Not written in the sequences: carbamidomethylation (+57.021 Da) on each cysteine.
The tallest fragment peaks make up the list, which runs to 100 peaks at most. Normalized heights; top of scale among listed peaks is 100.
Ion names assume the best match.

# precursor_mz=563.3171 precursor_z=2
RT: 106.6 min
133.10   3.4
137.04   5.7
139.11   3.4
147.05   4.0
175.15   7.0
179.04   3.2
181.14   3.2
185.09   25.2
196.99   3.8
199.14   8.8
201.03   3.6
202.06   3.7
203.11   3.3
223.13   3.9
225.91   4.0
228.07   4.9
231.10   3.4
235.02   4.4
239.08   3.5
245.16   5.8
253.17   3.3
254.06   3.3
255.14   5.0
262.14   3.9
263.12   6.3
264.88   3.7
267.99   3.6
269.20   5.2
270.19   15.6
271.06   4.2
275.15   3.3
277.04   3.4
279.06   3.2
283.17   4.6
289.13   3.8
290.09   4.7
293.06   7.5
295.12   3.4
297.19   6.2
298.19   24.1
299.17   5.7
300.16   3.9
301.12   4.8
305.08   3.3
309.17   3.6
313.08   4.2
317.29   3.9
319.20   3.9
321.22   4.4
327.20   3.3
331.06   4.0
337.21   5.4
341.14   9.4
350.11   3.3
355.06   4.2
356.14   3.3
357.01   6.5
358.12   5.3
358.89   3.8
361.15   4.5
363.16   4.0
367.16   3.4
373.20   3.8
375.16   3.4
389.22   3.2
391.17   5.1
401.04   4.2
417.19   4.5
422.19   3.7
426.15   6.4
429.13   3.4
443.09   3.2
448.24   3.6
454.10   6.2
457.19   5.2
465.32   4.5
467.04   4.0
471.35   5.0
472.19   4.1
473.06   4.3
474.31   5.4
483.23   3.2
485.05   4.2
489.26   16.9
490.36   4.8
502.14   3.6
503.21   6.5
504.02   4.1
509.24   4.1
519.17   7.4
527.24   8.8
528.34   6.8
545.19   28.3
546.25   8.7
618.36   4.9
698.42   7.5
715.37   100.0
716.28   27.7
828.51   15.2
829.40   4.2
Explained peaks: 175.15 y1 +R; 262.14 y2 +S; 375.16 y3 +L; 489.26 y4 +N; 618.36 y5 +E; 715.37 y6 +P; 828.51 y7 +I; 185.09 b2 +[+42.0106]-AA; 298.19 b3 +L; 245.16 y2-NH3; 270.19 a3; 716.28 y6 M+1; 829.40 y7 M+1
Peptide: [+42.0106]-AALIPENLSR
Certainty: 99%
Formula: C49H84N14O16 | Intensity explained: 38% | Bonds covered: 8 of 9 | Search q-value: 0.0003 | Measured neutral mass: 1124.620 Da | Residues whose order the peaks leave open: A1-A2

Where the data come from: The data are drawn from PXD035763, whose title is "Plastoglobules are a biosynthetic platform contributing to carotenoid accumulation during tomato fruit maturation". Species sampled: Solanum lycopersicum. Recorded for this sample: strain: Micro-Tom; material: fruit plastoglobules. The peptides result from digestion with trypsin. Which instrument? Orbitrap Exploris 480. Expect fragment mass errors of up to 0.5 m/z.